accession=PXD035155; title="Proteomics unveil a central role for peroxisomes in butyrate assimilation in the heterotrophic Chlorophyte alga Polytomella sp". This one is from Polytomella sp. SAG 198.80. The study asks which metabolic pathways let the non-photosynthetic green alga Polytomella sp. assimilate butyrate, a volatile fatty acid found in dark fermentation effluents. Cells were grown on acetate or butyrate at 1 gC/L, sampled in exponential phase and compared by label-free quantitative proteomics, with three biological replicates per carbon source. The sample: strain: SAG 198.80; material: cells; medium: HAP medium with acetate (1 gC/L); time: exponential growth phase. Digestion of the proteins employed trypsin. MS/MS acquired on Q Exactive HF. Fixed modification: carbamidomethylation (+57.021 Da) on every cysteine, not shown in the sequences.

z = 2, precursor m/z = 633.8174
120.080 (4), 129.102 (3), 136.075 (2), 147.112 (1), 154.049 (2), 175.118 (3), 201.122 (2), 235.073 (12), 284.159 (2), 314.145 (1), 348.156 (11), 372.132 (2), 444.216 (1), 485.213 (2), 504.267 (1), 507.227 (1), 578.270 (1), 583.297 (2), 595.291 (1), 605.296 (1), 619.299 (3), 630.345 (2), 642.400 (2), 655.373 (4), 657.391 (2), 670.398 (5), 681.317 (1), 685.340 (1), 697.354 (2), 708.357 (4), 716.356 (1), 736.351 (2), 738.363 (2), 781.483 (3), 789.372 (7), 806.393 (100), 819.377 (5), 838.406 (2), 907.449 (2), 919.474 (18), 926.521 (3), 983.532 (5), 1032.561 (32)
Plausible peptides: {"SM(ox)LLPNCLFR": "99%"}
Mods: oxidation on M2
Chemical formula: C55H91N15O15S2
Calculated monoisotopic mass: 1265.6260 Da
Precursor mass error: -4.6 ppm
Intensity explained: 73%
Bonds covered: 5 of 9
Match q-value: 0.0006
Measured neutral mass: 1265.620 Da
Order not shown by the fragments: S1-M2, P5-N6, C7-F9
Fragment matches:
175.118,y1
595.291,y4
806.393,y6
919.474,y7
1032.561,y8
235.073,b2
348.156,b3
578.270,y4-17
789.372,y6-17
284.159,b3-64
372.132,internal PNC
485.213,internal LPNC
120.080,immonium F